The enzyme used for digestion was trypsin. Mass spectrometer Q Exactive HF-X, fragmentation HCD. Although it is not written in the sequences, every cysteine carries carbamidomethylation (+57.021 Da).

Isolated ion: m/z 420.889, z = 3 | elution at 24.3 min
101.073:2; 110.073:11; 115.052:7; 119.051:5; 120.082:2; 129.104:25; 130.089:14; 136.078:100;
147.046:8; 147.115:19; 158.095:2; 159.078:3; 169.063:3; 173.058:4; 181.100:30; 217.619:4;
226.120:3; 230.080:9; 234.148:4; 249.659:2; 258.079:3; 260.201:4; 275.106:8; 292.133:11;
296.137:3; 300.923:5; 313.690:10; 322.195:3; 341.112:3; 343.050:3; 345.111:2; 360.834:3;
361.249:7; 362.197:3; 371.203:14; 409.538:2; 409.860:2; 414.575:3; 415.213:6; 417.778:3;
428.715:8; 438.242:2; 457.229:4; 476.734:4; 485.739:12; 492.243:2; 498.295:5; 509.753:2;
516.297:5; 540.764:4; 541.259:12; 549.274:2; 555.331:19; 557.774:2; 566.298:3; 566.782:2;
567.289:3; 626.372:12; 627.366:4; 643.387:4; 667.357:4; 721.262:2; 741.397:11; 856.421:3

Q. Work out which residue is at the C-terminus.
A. Lysine, K.

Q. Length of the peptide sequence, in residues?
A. Residues: 11.

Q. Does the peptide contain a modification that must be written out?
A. No reportable modification.

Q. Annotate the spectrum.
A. 147.115 -> y1, 234.148 -> y2, 438.242 -> y4, 566.298 -> y5, 509.753 -> y9^2, 566.782 -> y10^2, 557.774 -> b10^2, 129.104 -> y1-H2O, 130.089 -> y1-NH3, 549.274 -> y5-NH3, 226.120 -> b2-NH3, 541.259 -> b5-NH3, 415.213 -> precursor-NH3^3, 101.073 -> imm Q, 110.073 -> imm H, 120.082 -> imm F

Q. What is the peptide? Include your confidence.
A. KNDLSHQGFSK, probability 0.99

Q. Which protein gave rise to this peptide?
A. DnaD domain protein (RAK27_15720, A0AAW9JZM0, Carnobacterium maltaromaticum), residues 299 to 309.

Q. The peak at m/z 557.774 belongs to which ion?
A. For m/z 557.774, the assignment is b10^2: the first 10 residues (KNDLSHQGFS), charge 2+.

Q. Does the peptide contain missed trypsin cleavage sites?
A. Total missed: 1 (after K1).